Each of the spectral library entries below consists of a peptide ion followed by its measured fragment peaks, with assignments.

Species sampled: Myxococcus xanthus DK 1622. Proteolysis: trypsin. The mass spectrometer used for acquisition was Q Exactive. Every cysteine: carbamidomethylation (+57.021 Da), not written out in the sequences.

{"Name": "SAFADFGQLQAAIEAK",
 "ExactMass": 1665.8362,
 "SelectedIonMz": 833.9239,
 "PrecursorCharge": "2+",
 "msms": {"120.081": [100, "Imm-F"], "129.102": [11, "y_1-H2O"], "130.087": [5, "y_1-NH3"], "131.081": [8, "a_2"], "136.076": 5, "141.066": [3, "b_2-H2O"], "141.102": 6, "147.113": [10, "y_1"], "155.118": 11, "159.076": [22, "b_2"], "169.097": 7, "171.077": 4, "173.129": 4, "175.119": 11, "183.113": 14, "183.149": 3, "187.071": [23, "internal-AD"], "191.118": [9, "internal-AF-CO"], "199.108": 3, "200.103": [6, "internal-QA"], "201.123": [6, "y_2-NH3"], "213.087": 3, "217.136": 4, "218.150": [17, "y_2"], "219.080": 11, "219.113": [13, "internal-AF"], "227.103": 4, "229.118": 8, "235.107": [4, "internal-DF-CO"], "242.150": [4, "internal-QL"], "243.134": [3, "internal-IE"], "245.130": 5, "247.075": 12, "258.108": 4, "261.123": 11, "263.103": [3, "internal-DF"], "274.187": 5, "286.141": 4, "288.135": [5, "b_3-H2O"], "296.197": 6, "299.172": [3, "internal-GQL"], "300.156": 9, "306.145": [28, "b_3"], "315.130": 5, "327.130": 4, "329.182": [13, "y_3-H2O"], "333.157": [4, "internal-FGQ"], "334.139": [24, "internal-FAD"], "347.193": [12, "y_3"], "359.171": [3, "b_4-H2O"], "373.135": 5, "377.181": [6, "b_4"], "397.171": 3, "403.161": 3, "405.176": [3, "internal-AFAD"], "410.241": 16, "415.184": 7, "428.214": 3, "460.277": [12, "y_4"], "474.197": [6, "b_5-H2O"], "486.221": 4, "492.210": [8, "b_5"], "492.293": 12, "531.315": [10, "y_5"], "541.283": 5, "553.256": 16, "560.293": 4, "569.303": 3, "602.353": [13, "y_6"], "645.354": 3, "678.359": 13, "713.388": [5, "y_7-NH3"], "720.410": 5, "730.410": [11, "y_7"], "754.378": 3, "793.383": 13, "831.405": 3, "843.497": [14, "y_8"], "867.472": 4, "879.403": 7, "880.417": 4, "940.452": 28, "954.521": [3, "y_9-NH3"], "971.547": [5, "y_9"], "1011.551": [4, "y_10-NH3"], "1028.573": [30, "y_10"], "1053.537": 23, "1105.505": 16, "1126.650": 9, "1164.575": 6, "1175.642": [13, "y_11"], "1181.596": 10, "1252.637": 6, "1273.600": 15, "1275.623": 3, "1290.669": [15, "y_12"], "1319.649": 3, "1361.708": [9, "y_13"], "1362.692": 5, "1367.668": 6}}
Assignment confidence: 99%

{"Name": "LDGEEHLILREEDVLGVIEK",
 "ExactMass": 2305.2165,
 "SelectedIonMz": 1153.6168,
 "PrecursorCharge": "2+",
 "msms": {"175.119": 8, "212.103": 4, "217.078": 3, "240.134": 12, "243.134": [7, "internal-IE"], "257.126": 4, "258.145": [35, "a_3"], "270.182": [4, "internal-VLG"], "272.124": 4, "276.155": [46, "y_2"], "286.140": [4, "b_3"], "389.240": [98, "y_3"], "399.224": [5, "internal-GVIE"], "427.228": 7, "473.247": 24, "488.308": [15, "y_4"], "545.328": [56, "y_5"], "602.290": 6, "658.412": [33, "y_6"], "661.329": 6, "681.280": [22, "b_6"], "757.484": [49, "y_7"], "766.375": [6, "b_13-H2O^2"], "772.395": 6, "775.377": [42, "b_13^2"], "776.364": [5, "b_7-H2O"], "794.372": [21, "b_7"], "795.907": 6, "810.913": 5, "824.912": [40, "b_14^2"], "845.439": 6, "853.425": 7, "853.916": 6, "872.505": [5, "y_8"], "881.457": [27, "b_15^2"], "882.493": 8, "900.957": [7, "b_16-H2O^2"], "902.961": 6, "907.448": [23, "b_8"], "909.965": [100, "b_16^2"], "942.499": 14, "945.502": 27, "946.520": [22, "y_16^2"], "950.484": [14, "b_17-H2O^2"], "959.499": [84, "b_17^2"], "1016.040": [24, "b_18^2"], "1020.535": [5, "b_9"], "1039.564": [64, "y_18^2"], "1040.061": [88, "y_18^2 iso1"], "1067.070": 6, "1080.571": [23, "b_19^2"], "1081.068": [39, "b_19^2 iso1"], "1088.573": [5, "y_19-NH3^2"], "1097.079": [8, "y_19^2"], "1097.581": [17, "y_19^2 iso1"], "1144.606": [44, "prec-H2O^2"], "1170.607": 6, "1286.699": [12, "y_11"], "1321.655": 6, "1399.788": [17, "y_12"], "1401.768": 6, "1434.717": [12, "b_12"], "1512.857": [15, "y_13"], "1533.785": 6, "1549.753": [46, "b_13"], "1566.809": 30, "1567.832": 6, "1625.935": [7, "y_14"], "1648.844": [25, "b_14"], "1649.827": 19, "1689.890": 7, "1761.900": [25, "b_15"], "1763.893": 5, "1781.896": 6, "1782.902": 12, "1818.928": [13, "b_16"], "1890.038": 7, "1890.993": 7, "1917.988": [36, "b_17"], "1919.985": 6, "2031.070": [13, "b_18"], "2179.090": 5}}
Assignment confidence: 99%